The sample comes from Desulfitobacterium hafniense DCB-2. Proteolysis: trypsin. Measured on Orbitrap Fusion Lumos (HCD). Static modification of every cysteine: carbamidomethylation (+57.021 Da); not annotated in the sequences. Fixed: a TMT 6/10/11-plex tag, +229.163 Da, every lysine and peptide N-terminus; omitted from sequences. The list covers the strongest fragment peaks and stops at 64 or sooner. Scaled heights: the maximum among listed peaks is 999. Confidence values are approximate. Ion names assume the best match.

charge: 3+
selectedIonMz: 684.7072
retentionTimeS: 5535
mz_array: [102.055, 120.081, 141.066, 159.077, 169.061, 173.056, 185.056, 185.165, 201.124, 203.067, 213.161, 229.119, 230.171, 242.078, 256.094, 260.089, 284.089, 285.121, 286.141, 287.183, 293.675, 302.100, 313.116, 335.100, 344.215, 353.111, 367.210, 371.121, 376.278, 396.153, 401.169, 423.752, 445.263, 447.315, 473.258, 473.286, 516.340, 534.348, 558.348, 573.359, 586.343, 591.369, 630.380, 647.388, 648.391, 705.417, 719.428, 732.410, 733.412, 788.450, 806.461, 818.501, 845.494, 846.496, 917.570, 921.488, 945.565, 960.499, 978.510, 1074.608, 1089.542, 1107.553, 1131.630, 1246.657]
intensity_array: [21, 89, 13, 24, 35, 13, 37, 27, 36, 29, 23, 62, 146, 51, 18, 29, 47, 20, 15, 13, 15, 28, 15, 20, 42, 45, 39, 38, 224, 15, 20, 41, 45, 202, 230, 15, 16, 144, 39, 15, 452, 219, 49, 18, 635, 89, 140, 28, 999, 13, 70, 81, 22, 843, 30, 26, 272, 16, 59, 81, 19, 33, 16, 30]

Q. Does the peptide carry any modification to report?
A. No modifications to list.

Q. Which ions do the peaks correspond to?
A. y1+ (376.28), y2+ (447.32), y3+ (534.35), y4+ (591.37), y5+ (648.39), y6+ (719.43), y7+ (806.46), y8+ (921.49), y9+ (978.51), y10+ (1107.55), b1+ (344.22), b2+ (473.26), b3+ (586.34), b4+ (733.41), b5+ (846.50), b6+ (945.57), b7+ (1074.61), b8+ (1131.63), b9+ (1246.66), y3-H2O+ (516.34), y4-H2O+ (573.36), y4-H2O++ (287.18), y5-H2O+ (630.38), y7-H2O+ (788.45), y9-H2O+ (960.50), y10-H2O+ (1089.54), a2+ (445.26), a3+ (558.35), a4+ (705.42), a5+ (818.50), a6+ (917.57), SA-H2O internal (141.07), SA internal (159.08), GD internal (173.06), DS-H2O internal (185.06), LV-CO internal (185.17), VE-CO internal (201.12), DS internal (203.07), LV internal (213.16), VE internal (229.12), GDS-H2O internal (242.08), GDS internal (260.09), EGD-H2O internal (284.09), VEG internal (286.14), EGD internal (302.10), VEGD internal (401.17), immonium E (102.06), immonium F (120.08), whole tag (230.17)

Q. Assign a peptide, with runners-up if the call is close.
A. NELFLVEGDSAGGSAK (prob. 99%)

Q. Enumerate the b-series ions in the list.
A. b1, b2, b3, b4, b5, b6, b7, b8 and b9.

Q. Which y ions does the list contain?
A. y1, y2, y3, y4, y5, y6, y7, y8, y9 and y10.

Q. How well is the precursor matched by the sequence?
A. The calculated m/z comes out at 684.7053, for an error of +2.8 ppm.